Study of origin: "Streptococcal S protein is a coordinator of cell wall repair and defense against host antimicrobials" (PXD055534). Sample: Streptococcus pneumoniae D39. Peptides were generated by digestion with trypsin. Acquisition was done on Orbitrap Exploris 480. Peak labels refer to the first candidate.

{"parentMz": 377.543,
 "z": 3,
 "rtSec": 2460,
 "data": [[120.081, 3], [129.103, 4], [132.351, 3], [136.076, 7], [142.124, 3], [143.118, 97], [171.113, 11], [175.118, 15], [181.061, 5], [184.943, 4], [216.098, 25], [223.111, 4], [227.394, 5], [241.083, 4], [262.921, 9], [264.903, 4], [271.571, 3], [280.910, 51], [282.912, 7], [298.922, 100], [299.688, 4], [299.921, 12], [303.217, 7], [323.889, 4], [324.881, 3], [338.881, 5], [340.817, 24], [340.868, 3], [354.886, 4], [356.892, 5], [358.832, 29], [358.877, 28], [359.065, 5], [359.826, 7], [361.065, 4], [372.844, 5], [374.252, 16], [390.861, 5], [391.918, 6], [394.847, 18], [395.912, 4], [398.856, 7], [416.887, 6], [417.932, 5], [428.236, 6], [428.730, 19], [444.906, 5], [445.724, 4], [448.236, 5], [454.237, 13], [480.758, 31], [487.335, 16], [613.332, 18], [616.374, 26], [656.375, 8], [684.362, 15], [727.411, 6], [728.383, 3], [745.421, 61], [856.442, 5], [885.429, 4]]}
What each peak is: 175.118 y1+ +R; 303.217 y2+ +K; 374.252 y3+ +A; 487.335 y4+ +L; 616.374 y5+ +E; 745.421 y6+ +E; 480.758 y8++ +SQ; 171.113 b2+ +GL; 299.688 y5-H2O++; 727.411 y6-H2O+; 728.383 y6-NH3+; 856.442 y7-NH3+; 428.236 y7-H2O++; 428.730 y7-NH3++; 143.118 a2+
Peptide matches:
1) GLSQEELAKR | secure, 99%
Modifications: none
Explained intensity: 39%
Backbone bonds with an ion: 7 of 9
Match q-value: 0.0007
Protein: Large ribosomal subunit protein uL29 (rpmC, Q04MM8)
Residues: 15-24
Protein's organism: Streptococcus pneumoniae
Precursor neutral mass: 1129.607 Da